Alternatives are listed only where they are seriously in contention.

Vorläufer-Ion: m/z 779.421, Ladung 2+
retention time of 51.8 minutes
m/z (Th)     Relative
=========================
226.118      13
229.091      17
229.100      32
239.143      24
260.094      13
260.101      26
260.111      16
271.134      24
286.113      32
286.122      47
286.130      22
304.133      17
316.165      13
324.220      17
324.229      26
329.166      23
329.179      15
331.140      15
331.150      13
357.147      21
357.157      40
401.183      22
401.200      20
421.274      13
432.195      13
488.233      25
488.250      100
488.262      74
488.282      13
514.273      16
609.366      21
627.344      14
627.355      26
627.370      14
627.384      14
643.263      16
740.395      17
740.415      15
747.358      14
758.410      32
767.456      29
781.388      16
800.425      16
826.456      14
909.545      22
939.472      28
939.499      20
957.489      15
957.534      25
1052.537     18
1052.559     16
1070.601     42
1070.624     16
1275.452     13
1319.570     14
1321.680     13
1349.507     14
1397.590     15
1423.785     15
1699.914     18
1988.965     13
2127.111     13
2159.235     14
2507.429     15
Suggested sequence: MATPLLMQALPMGAL
Certainty: 99%
Runners-up: n/a
Modifications: none
Chemical formula: C69H120N16O18S3
Calculated mass: 1556.8129 Da
Bond coverage: 7 of 14
Protein match: HLA class II histocompatibility antigen gamma chain (CD74, P04233)
Location: 109-123
Taxon: Homo sapiens
Stretches of unproven order: M1-T3, Q8-A9, P11-L15
Peak annotations:
  488.250 y5
  800.425 y8
  304.133 b3
  401.183 b4
  514.273 b5
  627.355 b6
  758.410 b7
  957.489 b9
  1070.601 b10
  286.122 b3-H2O
  609.366 b6-H2O
  740.395 b7-H2O
  939.472 b9-H2O
  1052.559 b10-H2O
  260.111 internal-MGA
  324.229 internal-PLL
  331.140 internal-MQA
  357.157 internal-PMGA

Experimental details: Source species: Homo sapiens. The peptides went into the measurement without being digested by a protease. Data acquired on TripleTOF 5600.